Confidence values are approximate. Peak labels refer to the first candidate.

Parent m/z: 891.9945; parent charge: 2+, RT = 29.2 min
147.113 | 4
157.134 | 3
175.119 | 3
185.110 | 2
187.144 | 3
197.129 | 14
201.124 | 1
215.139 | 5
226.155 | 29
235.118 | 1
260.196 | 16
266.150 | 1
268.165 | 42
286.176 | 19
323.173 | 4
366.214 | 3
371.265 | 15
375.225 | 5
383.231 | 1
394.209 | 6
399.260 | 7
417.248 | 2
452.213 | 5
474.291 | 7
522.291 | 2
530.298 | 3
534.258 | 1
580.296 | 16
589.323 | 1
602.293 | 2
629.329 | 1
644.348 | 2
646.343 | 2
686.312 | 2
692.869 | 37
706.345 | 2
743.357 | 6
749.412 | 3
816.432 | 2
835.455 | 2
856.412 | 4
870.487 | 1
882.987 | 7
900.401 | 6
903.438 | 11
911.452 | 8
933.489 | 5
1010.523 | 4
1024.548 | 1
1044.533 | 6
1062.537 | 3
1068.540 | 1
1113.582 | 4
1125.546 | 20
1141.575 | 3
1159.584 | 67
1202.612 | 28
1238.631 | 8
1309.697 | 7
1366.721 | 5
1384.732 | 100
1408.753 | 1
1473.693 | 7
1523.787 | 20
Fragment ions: 147.113 (y1) | 260.196 (y2) | 375.225 (y3) | 474.291 (y4) | 589.323 (y5) | 933.489 (y9) | 1062.537 (y10) | 1159.584 (y11) | 580.296 (y11(2+)) | 644.348 (y12(2+)) | 1384.732 (y13) | 692.869 (y13(2+)) | 749.412 (y14(2+)) | 835.455 (y16(2+)) | 215.139 (b2) | 286.176 (b3) | 399.260 (b4) | 1309.697 (b13) | 1408.753 (b14) | 1523.787 (b15) | 1141.575 (y11-H2O) | 1366.721 (y13-H2O) | 197.129 (b2-H2O) | 268.165 (b3-H2O) | 646.343 (b13-H2O(2+)) | 187.144 (a2) | 371.265 (a4) | 882.987 (precursor-H2O(2+)) | 201.124 (VT internal) | 226.155 (PK internal) | 383.231 (TAIP internal)
Hits:
1. LTAIPKPEGSVTDVDLK (0.99)
Elemental formula: C79H135N19O27 | Calculated monoisotopic mass: 1781.9775 Da | Mass error: -1.7 ppm | Intensity explained: 74% | Bond coverage: 13 of 16 | Organism: Arabidopsis thaliana

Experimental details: The sample was taken from Arabidopsis thaliana. Digestion: trypsin.